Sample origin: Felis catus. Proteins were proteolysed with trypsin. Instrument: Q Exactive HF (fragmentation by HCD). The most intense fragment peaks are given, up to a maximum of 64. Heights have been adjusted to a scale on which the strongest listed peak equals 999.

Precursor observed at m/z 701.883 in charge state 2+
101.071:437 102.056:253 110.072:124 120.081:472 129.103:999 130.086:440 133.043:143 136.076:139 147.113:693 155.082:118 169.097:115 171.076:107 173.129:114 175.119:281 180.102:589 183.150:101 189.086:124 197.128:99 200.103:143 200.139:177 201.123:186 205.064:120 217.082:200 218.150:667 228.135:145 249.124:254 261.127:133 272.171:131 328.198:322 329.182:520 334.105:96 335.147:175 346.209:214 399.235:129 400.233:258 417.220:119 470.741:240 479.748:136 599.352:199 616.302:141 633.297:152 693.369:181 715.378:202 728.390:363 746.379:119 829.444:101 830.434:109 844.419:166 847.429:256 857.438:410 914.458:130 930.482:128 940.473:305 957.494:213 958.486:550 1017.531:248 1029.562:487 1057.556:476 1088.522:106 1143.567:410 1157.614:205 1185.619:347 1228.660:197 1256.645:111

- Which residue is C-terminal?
  The residue is lysine (K).

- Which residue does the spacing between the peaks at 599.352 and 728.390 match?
  The difference is 129.038, which corresponds to glutamate (E), residue mass 129.043.

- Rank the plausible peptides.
  RLESLEETVQAK
Est. probability: 99%

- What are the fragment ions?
  y(1)	147.113
y(2)	218.150
y(3)	346.209
b(3)	399.235
b(5)	599.352
b(6)	728.390
b(7)	857.438
b(8)	958.486
b(8)++	479.748
b(9)	1057.556
b(10)	1185.619
b(11)	1256.645
y(1)-H2O	129.103
y(1)-NH3	130.086
y(2)-H2O	200.139
y(2)-NH3	201.123
y(3)-H2O	328.198
y(3)-NH3	329.182
b(8)-H2O	940.473
b(8)-H2O++	470.741
a(7)	829.444
a(9)	1029.562
a(10)	1157.614
a(11)	1228.660
precursor-NH3++	693.369
immonium Q	101.071
immonium E	102.056
Another precursor seems to contribute: IM[Oxidation]GELEVTDQPR, 2+, precursor 702.34. Ions: y(1) 175.119, b(2) 261.127, y(2) 272.171, y(3) 400.233, y(5) 616.302, y(6) 715.378, y(7) 844.419, y(10) 1143.567